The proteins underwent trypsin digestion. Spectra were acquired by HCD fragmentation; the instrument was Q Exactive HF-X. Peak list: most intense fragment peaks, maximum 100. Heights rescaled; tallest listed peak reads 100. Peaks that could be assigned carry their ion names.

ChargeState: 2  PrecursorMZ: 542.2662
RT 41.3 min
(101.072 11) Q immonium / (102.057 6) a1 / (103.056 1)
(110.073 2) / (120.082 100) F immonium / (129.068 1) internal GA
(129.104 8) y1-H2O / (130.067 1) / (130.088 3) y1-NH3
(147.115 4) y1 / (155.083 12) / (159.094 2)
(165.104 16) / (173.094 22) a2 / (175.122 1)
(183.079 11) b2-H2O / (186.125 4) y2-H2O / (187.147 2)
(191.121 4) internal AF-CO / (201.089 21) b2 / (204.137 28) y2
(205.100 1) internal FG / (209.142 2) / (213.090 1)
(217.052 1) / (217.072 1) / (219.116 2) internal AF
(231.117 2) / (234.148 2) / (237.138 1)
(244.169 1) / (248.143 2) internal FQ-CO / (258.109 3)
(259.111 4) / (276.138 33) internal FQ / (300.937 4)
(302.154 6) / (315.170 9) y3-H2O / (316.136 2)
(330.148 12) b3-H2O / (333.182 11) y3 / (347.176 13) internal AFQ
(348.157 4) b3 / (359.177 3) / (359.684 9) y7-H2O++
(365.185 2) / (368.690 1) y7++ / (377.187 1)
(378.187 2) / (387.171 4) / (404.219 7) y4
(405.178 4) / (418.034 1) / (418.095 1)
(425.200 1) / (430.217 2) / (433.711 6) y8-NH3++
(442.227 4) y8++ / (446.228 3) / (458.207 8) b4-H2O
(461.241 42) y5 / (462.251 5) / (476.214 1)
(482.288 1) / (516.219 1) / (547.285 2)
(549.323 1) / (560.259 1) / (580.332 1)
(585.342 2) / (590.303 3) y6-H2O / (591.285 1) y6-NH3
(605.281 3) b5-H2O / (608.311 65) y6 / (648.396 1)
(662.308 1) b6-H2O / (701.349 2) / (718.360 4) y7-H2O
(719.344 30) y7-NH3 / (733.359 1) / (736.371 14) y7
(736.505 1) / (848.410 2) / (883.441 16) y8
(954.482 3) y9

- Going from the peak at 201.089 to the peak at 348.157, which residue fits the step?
  The spacing comes out at 147.068. That corresponds to phenylalanine (F), residue mass 147.068.

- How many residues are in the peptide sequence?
  Residues: 10.

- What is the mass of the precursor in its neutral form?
  Neutral mass = 2 × (m/z − 1.00728) = 1082.518 Da.

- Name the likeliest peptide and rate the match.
  EAFQFGAEGK 99%

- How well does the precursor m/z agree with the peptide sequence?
  The error is +13.4 ppm relative to the theoretical m/z of 542.2589.